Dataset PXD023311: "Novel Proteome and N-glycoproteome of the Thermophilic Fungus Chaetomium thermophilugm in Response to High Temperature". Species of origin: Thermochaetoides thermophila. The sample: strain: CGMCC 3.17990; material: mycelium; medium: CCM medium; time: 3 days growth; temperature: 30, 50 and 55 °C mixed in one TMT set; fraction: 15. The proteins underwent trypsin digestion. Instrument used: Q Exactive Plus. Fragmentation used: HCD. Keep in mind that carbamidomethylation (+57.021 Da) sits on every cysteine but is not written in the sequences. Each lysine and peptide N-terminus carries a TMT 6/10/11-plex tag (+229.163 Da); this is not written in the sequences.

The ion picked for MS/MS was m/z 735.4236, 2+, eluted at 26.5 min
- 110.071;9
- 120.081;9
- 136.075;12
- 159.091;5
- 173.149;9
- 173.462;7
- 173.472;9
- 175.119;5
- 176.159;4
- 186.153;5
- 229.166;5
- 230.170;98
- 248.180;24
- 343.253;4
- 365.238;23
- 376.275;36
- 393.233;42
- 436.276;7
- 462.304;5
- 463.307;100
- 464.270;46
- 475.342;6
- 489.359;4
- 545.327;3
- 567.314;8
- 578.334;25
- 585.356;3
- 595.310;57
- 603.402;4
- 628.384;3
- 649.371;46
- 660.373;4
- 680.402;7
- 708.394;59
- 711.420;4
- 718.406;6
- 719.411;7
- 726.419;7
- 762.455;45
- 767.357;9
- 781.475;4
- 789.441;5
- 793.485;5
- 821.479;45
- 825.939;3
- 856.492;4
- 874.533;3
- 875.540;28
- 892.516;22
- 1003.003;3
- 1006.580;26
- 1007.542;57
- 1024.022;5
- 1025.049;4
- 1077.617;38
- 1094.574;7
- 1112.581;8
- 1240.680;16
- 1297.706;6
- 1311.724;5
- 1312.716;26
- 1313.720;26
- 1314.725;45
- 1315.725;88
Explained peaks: 136.075 = imm(Y), 230.170 = tag ion, 365.238 = a1, 376.275 = y1, 393.233 = b1, 436.276 = a2, 463.307 = y2, 464.270 = b2, 567.314 = a3, 578.334 = y3, 595.310 = b3, 649.371 = y4, 680.402 = a4, 708.394 = b4, 726.419 = precursor-H2O++, 762.455 = y5, 793.485 = a5, 821.479 = b5, 875.540 = y6, 892.516 = b6, 1006.580 = y7, 1007.542 = b7, 1077.617 = y8, 1094.574 = b8
Proposed sequence: YAMLLADSK, 0.99
Modifications: only the fixed ones
Formula: C61[13C]8H114N12[15N]2O18S
Monoisotopic mass: 1468.8365 Da
Error: -2.6 ppm
Cleavages seen: 8 of 8
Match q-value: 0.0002